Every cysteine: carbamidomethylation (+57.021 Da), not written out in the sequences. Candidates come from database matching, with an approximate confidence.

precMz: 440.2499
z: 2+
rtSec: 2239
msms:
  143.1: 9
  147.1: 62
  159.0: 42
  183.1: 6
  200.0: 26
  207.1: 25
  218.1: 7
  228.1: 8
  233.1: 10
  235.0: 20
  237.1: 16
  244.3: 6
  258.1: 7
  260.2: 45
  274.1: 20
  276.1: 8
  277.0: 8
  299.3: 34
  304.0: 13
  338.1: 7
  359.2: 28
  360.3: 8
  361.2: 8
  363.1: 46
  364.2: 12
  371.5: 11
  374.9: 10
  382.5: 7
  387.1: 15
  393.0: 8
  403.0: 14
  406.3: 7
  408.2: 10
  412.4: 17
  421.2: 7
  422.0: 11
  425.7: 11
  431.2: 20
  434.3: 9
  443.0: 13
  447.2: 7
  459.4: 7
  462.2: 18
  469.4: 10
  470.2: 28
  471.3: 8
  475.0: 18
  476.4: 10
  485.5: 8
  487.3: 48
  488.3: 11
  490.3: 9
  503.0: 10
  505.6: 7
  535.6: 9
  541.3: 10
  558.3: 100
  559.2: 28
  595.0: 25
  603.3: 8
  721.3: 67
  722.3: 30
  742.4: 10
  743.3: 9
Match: GTYAQVLK
Confidence: high, 99%
Could also be: nothing close
Precursor mass error: -1.0 ppm
Share of listed intensity explained: 49%
Bond coverage: 6 of 7
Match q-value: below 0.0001
Source protein: Uncharacterized protein (HMPREF0389_00414, D6GS58)
Protein positions: 194-201
Order taken from the database: G1-T2
Peak assignments:
- y1, 147.1
- b2, 159.0
- y4^2, 244.3
- y2, 260.2
- b3-H2O, 304.0
- y3, 359.2
- y3+i, 360.3
- precursor-H2O^2, 431.2
- y4-NH3, 470.2
- y4-NH3+i, 471.3
- y4, 487.3
- y4+i, 488.3
- y5-NH3, 541.3
- y5, 558.3
- y5+i, 559.2
- b6-NH3, 603.3
- y6, 721.3
- y6+i, 722.3

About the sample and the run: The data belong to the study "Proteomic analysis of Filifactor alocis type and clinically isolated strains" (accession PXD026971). Organism of origin: Filifactor alocis. Conditions of this sample: material: cells; medium: fastidious anaerobe agar; time: 3 days; extract: tryptic digest (PreOmics iST). Protein digestion was performed with trypsin. Acquisition details: instrument Orbitrap Fusion, fragmentation HCD. Fragments were measured at unit resolution, so match them within 0.5 m/z.